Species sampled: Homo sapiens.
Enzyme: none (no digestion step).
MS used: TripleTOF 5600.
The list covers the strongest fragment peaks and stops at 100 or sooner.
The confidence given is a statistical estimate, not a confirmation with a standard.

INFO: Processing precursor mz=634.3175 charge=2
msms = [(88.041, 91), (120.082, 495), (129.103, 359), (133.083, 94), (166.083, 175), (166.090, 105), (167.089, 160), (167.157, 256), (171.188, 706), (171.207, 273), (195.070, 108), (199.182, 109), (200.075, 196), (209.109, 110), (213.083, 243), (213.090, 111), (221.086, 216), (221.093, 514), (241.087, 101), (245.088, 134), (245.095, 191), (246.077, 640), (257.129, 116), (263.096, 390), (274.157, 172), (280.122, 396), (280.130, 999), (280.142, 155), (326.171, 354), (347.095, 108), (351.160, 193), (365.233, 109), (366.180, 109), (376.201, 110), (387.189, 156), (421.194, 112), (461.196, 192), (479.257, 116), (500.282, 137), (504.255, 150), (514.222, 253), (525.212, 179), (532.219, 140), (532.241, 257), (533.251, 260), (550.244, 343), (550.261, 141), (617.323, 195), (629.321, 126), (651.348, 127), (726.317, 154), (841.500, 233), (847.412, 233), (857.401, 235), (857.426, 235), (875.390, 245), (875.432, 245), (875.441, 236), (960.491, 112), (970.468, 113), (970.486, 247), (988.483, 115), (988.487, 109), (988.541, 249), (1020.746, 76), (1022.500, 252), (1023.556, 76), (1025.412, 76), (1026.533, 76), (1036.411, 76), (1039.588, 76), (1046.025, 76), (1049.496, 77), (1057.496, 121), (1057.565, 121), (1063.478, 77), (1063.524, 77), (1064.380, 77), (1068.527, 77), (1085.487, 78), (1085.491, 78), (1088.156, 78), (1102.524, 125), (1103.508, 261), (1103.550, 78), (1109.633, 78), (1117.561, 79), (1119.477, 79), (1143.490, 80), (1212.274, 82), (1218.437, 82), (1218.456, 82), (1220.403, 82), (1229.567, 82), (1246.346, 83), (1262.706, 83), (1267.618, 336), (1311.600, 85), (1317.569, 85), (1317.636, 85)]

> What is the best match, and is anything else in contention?
EEKYPDILNF
Posterior probability: 95%

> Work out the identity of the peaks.
F immonium at 120.082 | y1 at 166.083 | y2-NH3 at 263.096 | y2 at 280.130 | b3 at 387.189 | b4-H2O at 532.241 | b4 at 550.244 | a7 at 847.412 | b7-H2O at 857.401 | b7 at 875.432 | a8 at 960.491 | b8-H2O at 970.486 | b8 at 988.487 | b9-NH3 at 1085.491 | b9 at 1102.524

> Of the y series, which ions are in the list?
y1 and y2.

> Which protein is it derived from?
Protein diaphanous homolog 3 (DIAPH3, Q9NSV4), residues 891 to 900.